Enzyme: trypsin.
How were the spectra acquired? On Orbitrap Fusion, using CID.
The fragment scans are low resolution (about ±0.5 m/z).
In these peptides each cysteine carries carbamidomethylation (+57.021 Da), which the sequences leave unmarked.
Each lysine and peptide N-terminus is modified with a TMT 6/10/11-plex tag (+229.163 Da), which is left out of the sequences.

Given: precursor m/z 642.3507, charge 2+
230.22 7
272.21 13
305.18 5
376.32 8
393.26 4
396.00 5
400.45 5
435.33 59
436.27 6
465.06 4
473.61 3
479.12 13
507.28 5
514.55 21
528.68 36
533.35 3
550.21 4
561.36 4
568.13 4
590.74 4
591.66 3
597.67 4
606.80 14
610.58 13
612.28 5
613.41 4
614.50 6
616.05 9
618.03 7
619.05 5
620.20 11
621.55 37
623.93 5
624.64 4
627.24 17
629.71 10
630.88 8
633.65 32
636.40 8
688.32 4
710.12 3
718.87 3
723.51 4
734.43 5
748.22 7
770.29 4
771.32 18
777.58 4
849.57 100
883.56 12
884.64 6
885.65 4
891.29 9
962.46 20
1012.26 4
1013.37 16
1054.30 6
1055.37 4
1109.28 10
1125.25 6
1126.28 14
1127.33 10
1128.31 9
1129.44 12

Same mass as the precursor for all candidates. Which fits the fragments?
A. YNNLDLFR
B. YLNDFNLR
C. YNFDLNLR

A (YNNLDLFR). Number of matched b and y ions: 11 for A, 4 for B and 5 for C.

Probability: 99%
Peaks accounted for:
305.18,y2-NH3
393.26,b1
435.33,y3
436.27,y3 M+1
479.12,a2
507.28,b2
533.35,y4-NH3
550.21,y4
621.55,b3
633.65,parent-H2O++
734.43,b4
777.58,y6
849.57,b5
891.29,y7
962.46,b6